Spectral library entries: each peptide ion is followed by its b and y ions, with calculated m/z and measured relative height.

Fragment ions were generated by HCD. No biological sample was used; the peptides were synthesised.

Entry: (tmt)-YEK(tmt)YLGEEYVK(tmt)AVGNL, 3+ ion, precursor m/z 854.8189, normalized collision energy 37
<peaks>
m/z 132.102; I 5; ann y1+
m/z 246.145; I 6; ann y2+
m/z 303.166; I 7; ann y3+
m/z 393.234; I 36; ann b1+
m/z 440.271; I 43; ann b3++
m/z 521.802; I 79; ann b4++
m/z 578.344; I 59; ann b5++
m/z 606.855; I 29; ann b6++
m/z 671.376; I 53; ann b7++
m/z 704.388; I 3; ann y11++
m/z 735.898; I 100; ann b8++
m/z 817.429; I 98; ann b9++
m/z 830.530; I 45; ann y6+
m/z 866.964; I 37; ann b10++
m/z 879.534; I 14; ann b3+
m/z 929.598; I 18; ann y7+
m/z 1021.090; I 5; ann y14++
m/z 1042.597; I 10; ann b4+
m/z 1045.593; I 8; ann b11++
m/z 1081.111; I 10; ann b12++
m/z 1085.612; I 5; ann y15++
m/z 1092.661; I 17; ann y8+
m/z 1155.681; I 7; ann b5+
m/z 1221.704; I 9; ann y9+
m/z 1341.745; I 9; ann b7+
m/z 1407.768; I 13; ann y11+
m/z 1470.788; I 7; ann b8+
</peaks>

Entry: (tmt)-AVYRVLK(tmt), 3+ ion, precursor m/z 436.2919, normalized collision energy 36
<peaks>
m/z 245.184; I 3; ann y2++
m/z 301.207; I 32; ann b1+
m/z 360.224; I 51; ann b4++
m/z 372.768; I 4; ann y4++
m/z 376.276; I 100; ann y1+
m/z 400.276; I 85; ann b2+
m/z 409.758; I 7; ann b5++
m/z 454.300; I 7; ann y5++
m/z 466.300; I 10; ann b6++
m/z 489.360; I 94; ann y2+
m/z 503.834; I 17; ann y6++
m/z 563.339; I 33; ann b3+
m/z 588.428; I 53; ann y3+
m/z 907.593; I 1; ann y5+
m/z 931.593; I 2; ann b6+
</peaks>

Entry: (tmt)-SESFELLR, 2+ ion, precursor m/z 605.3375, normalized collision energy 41
<peaks>
m/z 175.119; I 100; ann y1+
m/z 288.203; I 9; ann y2+
m/z 317.202; I 12; ann b1+
m/z 401.287; I 23; ann y3+
m/z 446.245; I 19; ann b2+
m/z 447.240; I 1; ann y7++
m/z 530.330; I 4; ann y4+
m/z 533.277; I 42; ann b3+
m/z 677.398; I 5; ann y5+
m/z 680.345; I 45; ann b4+
m/z 764.430; I 18; ann y6+
m/z 809.388; I 100; ann b5+
m/z 893.473; I 7; ann y7+
m/z 922.472; I 20; ann b6+
</peaks>

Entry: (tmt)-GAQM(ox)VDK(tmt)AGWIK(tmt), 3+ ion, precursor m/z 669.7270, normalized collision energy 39
<peaks>
m/z 287.192; I 18; ann b1+
m/z 358.229; I 24; ann b2+
m/z 376.276; I 64; ann y1+
m/z 486.287; I 28; ann b3+
m/z 489.360; I 30; ann y2+
m/z 580.881; I 100; ann y6++
m/z 602.842; I 5; ann b7++
m/z 633.323; I 3; ann b4+
m/z 638.395; I 15; ann y7++
m/z 666.871; I 5; ann b9++
m/z 675.439; I 11; ann y3+
m/z 687.929; I 11; ann y8++
m/z 732.461; I 30; ann y4+
m/z 759.911; I 3; ann b10++
m/z 803.498; I 22; ann y5+
m/z 816.453; I 6; ann b11++
m/z 847.418; I 7; ann b6+
m/z 1160.756; I 2; ann y6+
m/z 1631.898; I 4; ann b11+
</peaks>

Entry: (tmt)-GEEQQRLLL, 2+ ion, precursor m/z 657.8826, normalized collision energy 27
<peaks>
m/z 245.186; I 11; ann y2+
m/z 416.234; I 20; ann b2+
m/z 479.251; I 52; ann b6++
m/z 535.793; I 22; ann b7++
m/z 545.277; I 29; ann b3+
m/z 592.335; I 100; ann b8++
m/z 673.335; I 12; ann b4+
m/z 770.488; I 21; ann y6+
m/z 801.394; I 6; ann b5+
m/z 899.531; I 10; ann y7+
</peaks>

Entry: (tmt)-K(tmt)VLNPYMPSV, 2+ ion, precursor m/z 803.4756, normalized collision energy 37
<peaks>
m/z 205.118; I 15; ann y2+
m/z 302.171; I 51; ann y3+
m/z 433.212; I 8; ann y4+
m/z 505.842; I 74; ann b5++
m/z 587.373; I 100; ann b6++
m/z 652.894; I 20; ann b7++
m/z 686.497; I 14; ann b2+
m/z 799.581; I 15; ann b3+
m/z 913.624; I 53; ann b4+
m/z 1010.676; I 5; ann b5+
m/z 1173.740; I 19; ann b6+
m/z 1304.780; I 8; ann b7+
</peaks>

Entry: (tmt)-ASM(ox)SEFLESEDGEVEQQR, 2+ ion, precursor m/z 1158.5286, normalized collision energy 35
<peaks>
m/z 175.119; I 20; ann y1+
m/z 301.207; I 23; ann b1+
m/z 303.178; I 5; ann y2+
m/z 388.239; I 18; ann b2+
m/z 431.236; I 22; ann y3+
m/z 535.275; I 4; ann b3+
m/z 560.279; I 7; ann y4+
m/z 659.347; I 25; ann y5+
m/z 751.349; I 8; ann b5+
m/z 788.390; I 3; ann y6+
m/z 845.411; I 100; ann y7+
m/z 898.418; I 8; ann b6+
m/z 960.438; I 13; ann y8+
m/z 1011.502; I 6; ann b7+
m/z 1089.481; I 4; ann y9+
m/z 1140.544; I 12; ann b8+
m/z 1176.513; I 29; ann y10+
m/z 1305.555; I 17; ann y11+
m/z 1418.639; I 13; ann y12+
m/z 1471.646; I 4; ann b11+
m/z 1565.708; I 15; ann y13+
m/z 1694.750; I 6; ann y14+
m/z 1781.782; I 8; ann y15+
</peaks>

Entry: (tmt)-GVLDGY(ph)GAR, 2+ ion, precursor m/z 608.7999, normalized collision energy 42
<peaks>
m/z 175.119; I 68; ann y1+
m/z 246.156; I 8; ann y2+
m/z 287.192; I 38; ann b1+
m/z 303.178; I 7; ann y3+
m/z 386.260; I 44; ann b2+
m/z 499.344; I 21; ann b3+
m/z 546.207; I 2; ann y4+
m/z 603.229; I 100; ann y5+
m/z 614.371; I 57; ann b4+
m/z 671.393; I 35; ann b5+
m/z 718.256; I 9; ann y6+
m/z 831.340; I 9; ann y7+
m/z 914.422; I 7; ann b6+
m/z 930.408; I 4; ann y8+
m/z 971.444; I 9; ann b7+
</peaks>